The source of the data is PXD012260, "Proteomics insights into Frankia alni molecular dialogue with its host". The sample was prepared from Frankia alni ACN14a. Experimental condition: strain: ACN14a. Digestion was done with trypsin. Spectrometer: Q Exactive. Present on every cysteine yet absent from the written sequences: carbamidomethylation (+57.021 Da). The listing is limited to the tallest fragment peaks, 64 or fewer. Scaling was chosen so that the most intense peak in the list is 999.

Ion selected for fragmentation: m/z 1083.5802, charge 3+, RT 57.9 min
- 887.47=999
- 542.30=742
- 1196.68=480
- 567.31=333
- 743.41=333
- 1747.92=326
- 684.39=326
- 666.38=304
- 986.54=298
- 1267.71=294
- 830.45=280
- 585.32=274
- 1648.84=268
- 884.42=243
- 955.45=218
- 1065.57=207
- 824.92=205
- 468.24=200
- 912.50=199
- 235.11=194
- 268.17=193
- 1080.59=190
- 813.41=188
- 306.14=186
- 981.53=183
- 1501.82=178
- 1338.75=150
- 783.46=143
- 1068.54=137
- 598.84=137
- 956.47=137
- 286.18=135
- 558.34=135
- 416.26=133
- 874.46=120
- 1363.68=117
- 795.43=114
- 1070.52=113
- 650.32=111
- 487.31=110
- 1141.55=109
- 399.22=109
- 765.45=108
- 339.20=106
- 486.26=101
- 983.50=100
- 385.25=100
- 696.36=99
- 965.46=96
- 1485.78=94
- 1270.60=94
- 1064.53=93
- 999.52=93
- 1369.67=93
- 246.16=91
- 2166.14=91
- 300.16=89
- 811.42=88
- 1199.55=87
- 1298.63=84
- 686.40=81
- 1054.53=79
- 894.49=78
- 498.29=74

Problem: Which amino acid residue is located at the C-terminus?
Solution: R, that is, arginine.

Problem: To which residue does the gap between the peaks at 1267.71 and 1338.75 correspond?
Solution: Between the peaks lies a gap of 71.04, matching alanine (A), for which the residue mass is 71.04.

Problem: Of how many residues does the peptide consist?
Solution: It has 33 residues.

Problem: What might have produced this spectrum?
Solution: VSVVAEVVESVGSDKYVYAALPVGSGQAAGLAR
Match confidence: secure, 99%
Other contenders: none close

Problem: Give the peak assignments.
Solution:
887.47 → y10
542.30 → y12²⁺
1196.68 → y13
567.31 → b6-H2O
743.41 → y8
1747.92 → b17
684.39 → b7
666.38 → b7-H2O
986.54 → y11
1267.71 → y14
830.45 → y9
585.32 → b6
1648.84 → b16
1065.57 → y12-H2O
824.92 → b16²⁺
912.50 → b9
235.11 → int YA
268.17 → b3-H2O
1080.59 → b11-H2O
813.41 → y9-NH3
306.14 → int YAA
981.53 → b10-H2O
1501.82 → y16
1338.75 → y15
783.46 → b8
598.84 → y13²⁺
286.18 → b3
558.34 → y6
416.26 → y4
874.46 → b17²⁺
399.22 → int VVAE
765.45 → b8-H2O
385.25 → b4
1485.78 → b15
246.16 → y2
2166.14 → b21
300.16 → int VAE
686.40 → y7
894.49 → b9-H2O